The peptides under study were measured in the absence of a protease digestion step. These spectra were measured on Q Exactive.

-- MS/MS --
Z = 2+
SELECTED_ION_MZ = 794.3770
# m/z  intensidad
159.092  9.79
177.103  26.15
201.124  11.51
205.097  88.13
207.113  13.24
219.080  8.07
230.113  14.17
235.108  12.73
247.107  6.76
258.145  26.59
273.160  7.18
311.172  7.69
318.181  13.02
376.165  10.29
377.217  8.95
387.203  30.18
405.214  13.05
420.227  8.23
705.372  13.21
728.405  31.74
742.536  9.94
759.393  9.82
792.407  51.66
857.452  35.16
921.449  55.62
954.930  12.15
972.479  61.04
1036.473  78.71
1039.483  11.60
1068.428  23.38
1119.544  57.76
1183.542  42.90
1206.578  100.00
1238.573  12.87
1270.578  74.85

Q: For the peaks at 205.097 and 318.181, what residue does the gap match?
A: The residue mass of leucine or isoleucine (L/I) is 113.084, which matches the gap of 113.084.

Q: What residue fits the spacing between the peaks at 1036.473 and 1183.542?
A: The peaks are 147.069 apart, matching phenylalanine (F) with residue mass 147.068.

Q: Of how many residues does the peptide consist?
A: The peptide is 14 residues long.

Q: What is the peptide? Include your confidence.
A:
  FGLSFDESRAQM(ox)AL (0.99)

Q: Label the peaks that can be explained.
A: y_11-CH4SO 1206.578, b_2 205.097, y_9 1036.473, y_11 1270.578, y_9-CH4SO 972.479, y_10-CH4SO 1119.544, y_8 921.449, y_7 792.407, y_10 1183.542, y_8-CH4SO 857.452, y_7-CH4SO 728.405, b_4-H2O 387.203, internal GLS 258.145, a_2 177.103, internal SF-CO 207.113, y_6 705.372, b_4 405.214, b_3 318.181, b_11 1238.573, internal SF 235.108, b_9 1039.483, internal LS 201.124, a_4 377.217, internal M(ox)A 219.080

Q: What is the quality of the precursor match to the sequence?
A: Calculated m/z 794.3772 implies an error of -0.3 ppm.

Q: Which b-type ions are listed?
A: b2, b3, b4, b9 and b11.